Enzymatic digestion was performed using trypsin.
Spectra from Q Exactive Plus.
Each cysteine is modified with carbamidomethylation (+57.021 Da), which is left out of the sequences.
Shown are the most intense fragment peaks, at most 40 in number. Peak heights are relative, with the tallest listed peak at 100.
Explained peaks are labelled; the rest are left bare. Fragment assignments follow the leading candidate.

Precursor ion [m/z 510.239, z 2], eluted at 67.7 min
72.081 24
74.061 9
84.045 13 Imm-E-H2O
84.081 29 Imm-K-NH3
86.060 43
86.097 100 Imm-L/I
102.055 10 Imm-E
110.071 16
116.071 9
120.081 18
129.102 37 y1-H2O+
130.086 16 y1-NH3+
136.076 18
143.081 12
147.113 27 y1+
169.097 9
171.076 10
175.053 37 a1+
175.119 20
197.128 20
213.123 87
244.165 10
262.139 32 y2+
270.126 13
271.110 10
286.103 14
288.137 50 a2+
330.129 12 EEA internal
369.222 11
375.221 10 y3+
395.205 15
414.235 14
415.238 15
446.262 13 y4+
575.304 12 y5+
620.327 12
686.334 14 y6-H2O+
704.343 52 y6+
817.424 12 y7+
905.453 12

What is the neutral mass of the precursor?
1018.463 Da = 2 × (m/z − 1.00728).

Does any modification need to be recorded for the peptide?
Yes, the peptide has acetylation on the N-terminus.

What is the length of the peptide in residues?
8 residues long.

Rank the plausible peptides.
(ac)-CIEEAIDK
Certainty: 0.90

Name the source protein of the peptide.
Glutamine synthetase (Glul, P15105), residues 269 to 276; it is shared, with other genes numbering 1.

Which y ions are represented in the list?
y1, y2, y3, y4, y5, y6 and y7.

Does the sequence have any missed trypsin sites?
Count: 0.